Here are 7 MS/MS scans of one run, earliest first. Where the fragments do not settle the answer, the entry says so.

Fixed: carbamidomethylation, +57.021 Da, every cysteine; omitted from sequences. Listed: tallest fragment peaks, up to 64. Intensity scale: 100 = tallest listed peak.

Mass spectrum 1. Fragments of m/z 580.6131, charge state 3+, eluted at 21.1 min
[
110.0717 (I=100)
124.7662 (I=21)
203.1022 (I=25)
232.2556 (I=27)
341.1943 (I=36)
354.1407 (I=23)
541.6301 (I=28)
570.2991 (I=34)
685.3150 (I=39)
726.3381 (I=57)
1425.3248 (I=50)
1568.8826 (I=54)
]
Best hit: TDHTTVAVTEDGTAHGK [probable]
PTMs: none; Explained intensity: 63%; Residues whose order the peaks leave open: T1-H3, T4-A7, V8-E10, G12-A14, H15-K17
Assignments: immonium H at 110.0717, internal-TT at 203.1022, y3 at 341.1943, b3 at 354.1407, y6 at 570.2991, y7 at 685.3150, b7 at 726.3381

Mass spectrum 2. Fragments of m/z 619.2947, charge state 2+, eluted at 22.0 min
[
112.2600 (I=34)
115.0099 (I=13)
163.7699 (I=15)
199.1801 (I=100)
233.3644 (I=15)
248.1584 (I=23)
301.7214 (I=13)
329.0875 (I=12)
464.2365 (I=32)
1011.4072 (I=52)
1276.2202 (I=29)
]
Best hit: IITDTDDSETK [probable]
PTMs: none; Explained intensity: 61%; Residues whose order the peaks leave open: T3-D7, S8-E9, T10-K11
Assignments: a2 at 199.1801, y2 at 248.1584, y4 at 464.2365, y9 at 1011.4072

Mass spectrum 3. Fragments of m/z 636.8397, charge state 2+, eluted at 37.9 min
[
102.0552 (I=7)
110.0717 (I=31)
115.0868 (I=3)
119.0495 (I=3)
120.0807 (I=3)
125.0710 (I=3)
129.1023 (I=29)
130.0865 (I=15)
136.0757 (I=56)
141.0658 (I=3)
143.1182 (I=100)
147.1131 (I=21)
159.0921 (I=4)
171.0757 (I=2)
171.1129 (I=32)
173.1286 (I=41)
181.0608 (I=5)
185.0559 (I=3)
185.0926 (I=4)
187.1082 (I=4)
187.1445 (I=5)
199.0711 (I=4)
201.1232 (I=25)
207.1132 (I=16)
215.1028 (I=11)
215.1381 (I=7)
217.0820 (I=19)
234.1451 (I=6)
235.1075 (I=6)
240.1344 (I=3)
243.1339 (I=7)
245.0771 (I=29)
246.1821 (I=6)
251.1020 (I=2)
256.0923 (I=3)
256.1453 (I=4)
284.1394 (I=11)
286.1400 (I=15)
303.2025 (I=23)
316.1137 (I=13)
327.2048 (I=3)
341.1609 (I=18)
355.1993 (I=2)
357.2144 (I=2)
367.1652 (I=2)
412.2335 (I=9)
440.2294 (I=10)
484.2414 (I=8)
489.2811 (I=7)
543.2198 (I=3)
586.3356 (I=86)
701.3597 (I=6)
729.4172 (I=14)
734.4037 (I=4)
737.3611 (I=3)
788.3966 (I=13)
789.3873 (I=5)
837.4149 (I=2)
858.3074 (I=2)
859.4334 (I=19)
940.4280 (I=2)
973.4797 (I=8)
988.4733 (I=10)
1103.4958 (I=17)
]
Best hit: SLVDEPSAVEVK [probable]
PTMs: none; Explained intensity: 20%; Residues whose order the peaks leave open: S1-L2, D4-E5, P6-E10
Assignments: immonium E at 102.0552, y1-H2O at 129.1023, y1-NH3 at 130.0865, y1 at 147.1131, a2 at 173.1286, b2 at 201.1232, y2 at 246.1821, y3-H2O at 357.2144, y7 at 729.4172, y9 at 973.4797
Likely interfering peptide: AVDEASDPWGVK (2+), giving b2 at 171.1129, b3 at 286.1400, y3 at 303.2025, y4 at 489.2811, y5 at 586.3356, y6 at 701.3597, y7 at 788.3966, y8 at 859.4334, y9 at 988.4733, y10 at 1103.4958

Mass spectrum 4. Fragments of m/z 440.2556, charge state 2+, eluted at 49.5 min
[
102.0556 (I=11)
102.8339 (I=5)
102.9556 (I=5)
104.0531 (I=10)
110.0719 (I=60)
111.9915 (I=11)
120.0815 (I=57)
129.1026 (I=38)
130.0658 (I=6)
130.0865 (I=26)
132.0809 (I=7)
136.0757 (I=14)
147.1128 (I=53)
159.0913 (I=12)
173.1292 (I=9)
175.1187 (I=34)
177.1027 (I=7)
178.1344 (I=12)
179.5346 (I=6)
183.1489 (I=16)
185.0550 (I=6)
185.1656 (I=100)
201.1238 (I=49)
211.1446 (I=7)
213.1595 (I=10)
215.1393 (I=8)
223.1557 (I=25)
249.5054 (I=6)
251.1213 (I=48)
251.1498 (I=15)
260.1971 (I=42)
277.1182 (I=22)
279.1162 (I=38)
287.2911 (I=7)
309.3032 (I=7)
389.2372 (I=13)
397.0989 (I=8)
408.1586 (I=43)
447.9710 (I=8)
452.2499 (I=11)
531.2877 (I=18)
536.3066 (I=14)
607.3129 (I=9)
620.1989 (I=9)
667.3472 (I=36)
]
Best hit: LVMFELK [confident]
PTMs: none; Explained intensity: 47%; Residues whose order the peaks leave open: L1-V2
Assignments: immonium E at 102.0556, immonium M at 104.0531, immonium F at 120.0815, y1-H2O at 129.1026, y1-NH3 at 130.0865, y1 at 147.1128, a2 at 185.1656, b2 at 213.1595, y2 at 260.1971, y3 at 389.2372, internal-MFE at 408.1586, y4 at 536.3066, y5 at 667.3472

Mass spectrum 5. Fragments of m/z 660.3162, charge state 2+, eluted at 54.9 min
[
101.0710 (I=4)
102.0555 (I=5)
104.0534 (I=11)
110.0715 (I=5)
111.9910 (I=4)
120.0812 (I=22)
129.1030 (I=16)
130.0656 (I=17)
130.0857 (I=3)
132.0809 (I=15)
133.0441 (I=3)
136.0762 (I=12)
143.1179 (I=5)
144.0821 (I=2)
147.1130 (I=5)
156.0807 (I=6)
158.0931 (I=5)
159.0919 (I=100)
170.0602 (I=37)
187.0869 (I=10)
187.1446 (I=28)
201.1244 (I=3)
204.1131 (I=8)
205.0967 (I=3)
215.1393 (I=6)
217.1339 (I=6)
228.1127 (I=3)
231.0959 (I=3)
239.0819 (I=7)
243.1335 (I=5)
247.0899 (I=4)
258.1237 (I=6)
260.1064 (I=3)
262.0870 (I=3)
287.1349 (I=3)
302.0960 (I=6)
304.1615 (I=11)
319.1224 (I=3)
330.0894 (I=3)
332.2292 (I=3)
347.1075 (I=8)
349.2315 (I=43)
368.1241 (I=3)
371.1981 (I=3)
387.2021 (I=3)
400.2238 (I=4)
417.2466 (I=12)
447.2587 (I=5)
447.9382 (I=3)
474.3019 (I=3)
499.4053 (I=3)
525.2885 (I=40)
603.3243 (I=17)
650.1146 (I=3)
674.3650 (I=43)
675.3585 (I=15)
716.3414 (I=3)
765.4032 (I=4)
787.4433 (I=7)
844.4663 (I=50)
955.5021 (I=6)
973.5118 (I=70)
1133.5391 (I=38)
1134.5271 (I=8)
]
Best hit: WCEGIAWIER [confident]
PTMs: only the fixed ones; Explained intensity: 49%; Residues whose order the peaks leave open: E9-R10
Assignments: immonium E at 102.0555, immonium C(cam) at 133.0441, y1-NH3 at 158.0931, immonium W at 159.0919, internal-IE-CO at 215.1393, internal-IE at 243.1335, internal-AW at 258.1237, y2-NH3 at 287.1349, y2 at 304.1615, a2 at 319.1224, y3-NH3 at 400.2238, y3 at 417.2466, y4 at 603.3243, y5 at 674.3650, y6 at 787.4433, y7 at 844.4663, y8-H2O at 955.5021, y8 at 973.5118, y9 at 1133.5391

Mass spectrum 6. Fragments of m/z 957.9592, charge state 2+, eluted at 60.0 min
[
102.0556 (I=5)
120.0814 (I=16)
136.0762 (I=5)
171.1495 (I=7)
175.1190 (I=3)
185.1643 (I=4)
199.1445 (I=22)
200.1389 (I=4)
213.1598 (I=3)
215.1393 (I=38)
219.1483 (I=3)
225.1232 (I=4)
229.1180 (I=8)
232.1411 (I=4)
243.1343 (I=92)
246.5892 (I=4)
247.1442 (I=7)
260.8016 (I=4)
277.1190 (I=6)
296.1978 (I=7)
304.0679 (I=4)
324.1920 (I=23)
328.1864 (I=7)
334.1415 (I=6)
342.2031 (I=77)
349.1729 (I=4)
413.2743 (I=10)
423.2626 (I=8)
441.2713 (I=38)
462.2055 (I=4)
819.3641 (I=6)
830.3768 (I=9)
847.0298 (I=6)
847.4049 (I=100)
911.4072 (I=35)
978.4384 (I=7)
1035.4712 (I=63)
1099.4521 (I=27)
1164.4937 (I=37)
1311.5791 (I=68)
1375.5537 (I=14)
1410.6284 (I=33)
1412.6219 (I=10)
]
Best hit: ELVVVFEGMPSYGGM(+15.99)AGR [probable]
PTMs: oxidation on M15; Explained intensity: 77%; Residues whose order the peaks leave open: E1-L2, V5-M9, P10-A16
Assignments: a1 at 102.0556, immonium F at 120.0814, immonium Y at 136.0762, internal-VV-CO at 171.1495, y1 at 175.1190, internal-LV-CO at 185.1643, internal-VV at 199.1445, internal-LV at 213.1598, a2 at 215.1393, internal-VF-CO at 219.1483, b2-H2O at 225.1232, y2 at 232.1411, b2 at 243.1343, internal-VF at 247.1442, internal-FE at 277.1190, b3-H2O at 324.1920, internal-FEG at 334.1415, b3 at 342.2031, a4 at 413.2743, b4-H2O at 423.2626, b4 at 441.2713, y9-CH4SO at 847.4049, y9 at 911.4072, y11-CH4SO at 1035.4712, y13-CH4SO at 1311.5791

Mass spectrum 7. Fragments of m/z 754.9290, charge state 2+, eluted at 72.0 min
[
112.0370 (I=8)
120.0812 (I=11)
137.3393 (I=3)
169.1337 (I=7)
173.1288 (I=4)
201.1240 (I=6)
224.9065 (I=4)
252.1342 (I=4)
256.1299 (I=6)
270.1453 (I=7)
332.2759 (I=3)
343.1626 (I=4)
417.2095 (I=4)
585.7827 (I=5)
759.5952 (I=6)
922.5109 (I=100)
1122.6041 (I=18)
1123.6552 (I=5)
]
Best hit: ISSVSLPVFSIFGR [possible]
Assignments: immonium F at 120.0812, a2 at 173.1288, b2 at 201.1240, b3-H2O at 270.1453, y8 at 922.5109

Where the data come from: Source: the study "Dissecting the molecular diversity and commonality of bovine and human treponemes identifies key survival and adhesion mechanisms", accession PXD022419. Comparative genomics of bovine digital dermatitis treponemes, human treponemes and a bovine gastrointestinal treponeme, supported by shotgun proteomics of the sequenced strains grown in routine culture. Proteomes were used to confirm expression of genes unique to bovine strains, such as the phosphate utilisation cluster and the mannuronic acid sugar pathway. The sample: organism: Treponema pedis; material: cell pellet. The peptides come from proteins digested with trypsin. Acquisition was done on Q Exactive.